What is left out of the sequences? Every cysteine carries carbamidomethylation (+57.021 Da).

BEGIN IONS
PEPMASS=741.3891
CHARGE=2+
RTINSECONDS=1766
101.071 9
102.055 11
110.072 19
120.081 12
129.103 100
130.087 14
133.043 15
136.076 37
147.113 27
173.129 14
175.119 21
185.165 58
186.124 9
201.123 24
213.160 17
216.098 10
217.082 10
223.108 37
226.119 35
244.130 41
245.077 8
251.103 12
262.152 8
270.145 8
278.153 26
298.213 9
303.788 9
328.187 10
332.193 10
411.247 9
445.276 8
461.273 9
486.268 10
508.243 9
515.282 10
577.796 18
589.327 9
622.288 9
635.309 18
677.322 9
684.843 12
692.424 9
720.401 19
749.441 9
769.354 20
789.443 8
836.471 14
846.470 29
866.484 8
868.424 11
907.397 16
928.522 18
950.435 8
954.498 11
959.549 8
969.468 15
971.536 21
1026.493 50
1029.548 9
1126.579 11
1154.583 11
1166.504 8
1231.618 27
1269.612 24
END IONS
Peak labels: 102.055: Imm-E; 120.081: Imm-F; 129.103: y1-H2O+; 130.087: y1-NH3+; 147.113: y1+; 185.165: a2+; 213.160: b2+; 278.153: y2+; 328.187: b3+; 508.243: y4+; 577.796: y10++; 622.288: y5+; 635.309: y11++; 684.843: y12++; 769.354: y6+; 868.424: y7+; 969.468: y8+; 1026.493: y9+; 1154.583: y10+; 1269.612: y11+
Putative peptide: IVDKGTVFNTEMK
Confidence: very strong
Modified residues: none
Chemical formula: C65H108N16O21S
Share of listed intensity explained: 42%
Backbone bonds with an ion: 11 of 12
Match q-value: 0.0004
Protein: Nesprin-1-like (LOC116308019, A0A6P8J3K3)
Residues: 7677-7689
Observed mass: 1480.764 Da
Order not shown by the fragments: T10-E11

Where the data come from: Sample organism: Actinia fragacea. Conditions of this sample: extract: SDT buffer protein extract, trypsin digest. Peptides were produced with trypsin as the protease. How were the spectra acquired? On Q Exactive HF, using HCD.